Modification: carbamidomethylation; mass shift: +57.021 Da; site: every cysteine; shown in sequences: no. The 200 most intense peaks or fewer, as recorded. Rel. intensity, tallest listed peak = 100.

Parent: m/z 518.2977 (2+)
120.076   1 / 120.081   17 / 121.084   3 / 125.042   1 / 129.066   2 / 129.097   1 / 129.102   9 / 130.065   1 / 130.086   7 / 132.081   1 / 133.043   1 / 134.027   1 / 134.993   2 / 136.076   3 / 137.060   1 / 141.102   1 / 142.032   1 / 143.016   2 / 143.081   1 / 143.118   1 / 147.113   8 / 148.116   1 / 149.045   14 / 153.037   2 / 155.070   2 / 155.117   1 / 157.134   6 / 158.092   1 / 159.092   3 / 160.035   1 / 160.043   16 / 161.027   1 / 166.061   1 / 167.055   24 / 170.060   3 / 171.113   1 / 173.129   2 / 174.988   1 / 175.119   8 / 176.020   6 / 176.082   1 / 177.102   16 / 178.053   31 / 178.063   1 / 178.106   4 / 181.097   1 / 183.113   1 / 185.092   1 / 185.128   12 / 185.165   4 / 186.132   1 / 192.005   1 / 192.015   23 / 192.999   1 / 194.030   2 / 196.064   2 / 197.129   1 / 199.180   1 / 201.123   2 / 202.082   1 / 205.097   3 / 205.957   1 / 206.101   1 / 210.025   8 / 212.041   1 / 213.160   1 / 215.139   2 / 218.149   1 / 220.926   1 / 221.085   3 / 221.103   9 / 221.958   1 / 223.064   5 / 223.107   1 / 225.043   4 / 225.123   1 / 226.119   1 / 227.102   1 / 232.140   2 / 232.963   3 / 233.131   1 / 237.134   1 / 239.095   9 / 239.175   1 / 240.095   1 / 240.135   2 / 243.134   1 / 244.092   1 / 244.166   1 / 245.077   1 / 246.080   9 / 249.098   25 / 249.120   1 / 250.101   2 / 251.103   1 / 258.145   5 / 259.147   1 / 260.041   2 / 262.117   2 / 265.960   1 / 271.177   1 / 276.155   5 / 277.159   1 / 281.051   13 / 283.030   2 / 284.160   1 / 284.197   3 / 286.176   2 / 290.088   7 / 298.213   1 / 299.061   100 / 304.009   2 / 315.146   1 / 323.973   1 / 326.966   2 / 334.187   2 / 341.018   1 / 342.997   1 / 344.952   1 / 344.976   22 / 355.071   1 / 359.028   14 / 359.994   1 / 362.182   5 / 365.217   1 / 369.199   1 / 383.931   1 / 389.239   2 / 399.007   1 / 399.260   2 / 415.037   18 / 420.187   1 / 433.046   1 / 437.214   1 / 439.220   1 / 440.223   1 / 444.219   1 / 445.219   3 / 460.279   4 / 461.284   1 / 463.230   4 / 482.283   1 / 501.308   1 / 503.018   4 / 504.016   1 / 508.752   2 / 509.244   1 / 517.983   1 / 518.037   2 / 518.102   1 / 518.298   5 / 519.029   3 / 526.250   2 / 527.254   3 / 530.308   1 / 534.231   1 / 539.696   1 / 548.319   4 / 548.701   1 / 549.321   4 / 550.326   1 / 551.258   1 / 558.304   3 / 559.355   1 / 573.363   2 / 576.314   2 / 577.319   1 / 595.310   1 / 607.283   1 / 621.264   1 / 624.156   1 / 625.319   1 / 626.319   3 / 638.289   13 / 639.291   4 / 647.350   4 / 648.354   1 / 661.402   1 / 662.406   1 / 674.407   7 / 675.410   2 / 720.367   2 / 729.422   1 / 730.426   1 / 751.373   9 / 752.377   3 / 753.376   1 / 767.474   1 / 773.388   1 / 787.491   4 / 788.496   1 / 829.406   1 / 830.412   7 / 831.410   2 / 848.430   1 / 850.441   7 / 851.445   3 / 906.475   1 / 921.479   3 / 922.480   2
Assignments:
147.113  y1
276.155  y2
389.239  y3
460.279  y4
573.363  y5
674.407  y6
787.491  y7
249.098  b2
362.182  b3
463.230  b4
576.314  b5
647.350  b6
129.102  y1-H2O
130.086  y1-NH3
258.145  y2-H2O
445.219  b4-H2O
558.304  b5-H2O
221.103  a2
334.187  a3
548.319  a5
518.298  prec^2
148.116  y1 M+1
250.101  b2 M+1
251.103  b2 M+2
259.147  y2-H2O M+1
277.159  y2 M+1
461.284  y4 M+1
577.319  b5 M+1
648.354  b6 M+1
675.410  y6 M+1
788.496  y7 M+1
Putative IDs:
1. [-17.0265]-QHITLALEK, 0.99
Molecular formula: C47H78N12O14; Monoisotopic mass: 1034.5760 Da; Error: +4.6 ppm; Share of listed intensity explained: 18%; Organism: Homo sapiens

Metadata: The sample analysed here came from Homo sapiens. Sample conditions: material: oocyte (single cell); time: metaphase II; treatment: in vivo maturation. Digestion: trypsin. Acquisition: HCD on Q Exactive HF.